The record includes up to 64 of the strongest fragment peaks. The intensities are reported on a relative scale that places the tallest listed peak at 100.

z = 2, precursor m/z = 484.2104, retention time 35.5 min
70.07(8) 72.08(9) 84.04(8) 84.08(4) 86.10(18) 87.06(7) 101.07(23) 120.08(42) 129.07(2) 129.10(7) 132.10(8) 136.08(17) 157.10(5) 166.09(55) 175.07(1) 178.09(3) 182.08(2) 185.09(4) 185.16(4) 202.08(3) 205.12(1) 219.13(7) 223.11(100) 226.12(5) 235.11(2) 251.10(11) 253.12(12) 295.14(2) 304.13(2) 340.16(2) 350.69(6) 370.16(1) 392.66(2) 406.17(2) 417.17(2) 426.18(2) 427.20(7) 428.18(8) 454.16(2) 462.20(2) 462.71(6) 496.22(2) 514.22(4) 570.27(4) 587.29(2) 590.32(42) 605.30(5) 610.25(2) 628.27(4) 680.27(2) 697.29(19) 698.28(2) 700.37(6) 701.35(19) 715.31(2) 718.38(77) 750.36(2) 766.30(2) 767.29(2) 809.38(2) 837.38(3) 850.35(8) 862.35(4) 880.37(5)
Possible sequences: {"SPQNSNSSF": 0.99}
PTMs: none
Theoretical neutral mass: 966.4043 Da
Precursor mass error: +2.0 ppm
Explained intensity: 35%
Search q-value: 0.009
Order not fixed by the main ion series: Q3-N4
Fragment annotation: 166.09 [y1]; 253.12 [y2]; 880.37 [y8]; 185.09 [b2]; 427.20 [b4]; 514.22 [b5]; 628.27 [b6]; 715.31 [b7]; 235.11 [y2-H2O]; 766.30 [y7-NH3]; 862.35 [y8-H2O]; 295.14 [b3-H2O]; 496.22 [b5-H2O]; 610.25 [b6-H2O]; 697.29 [b7-H2O]; 698.28 [b7-NH3]; 157.10 [a2]; 340.16 [internal PQN]; 70.07 [Imm-P]; 84.04 [Imm-Q-NH3]; 87.06 [Imm-N]; 101.07 [Imm-Q]; 120.08 [Imm-F]
Looks chimeric with: SYQGRASSL, 2+, precursor 484.74. Ions: 132.10 [y1]; 219.13 [y2]; 251.10 [b2]; 590.32 [y6]; 718.38 [y7]; 750.36 [b7]; 837.38 [b8]

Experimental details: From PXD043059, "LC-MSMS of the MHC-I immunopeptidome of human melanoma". Organism of origin: Homo sapiens. Recorded for this sample: extract: MHC class I immunoprecipitated peptides. No protease step here; the peptides were measured undigested. The data come from orbitrap.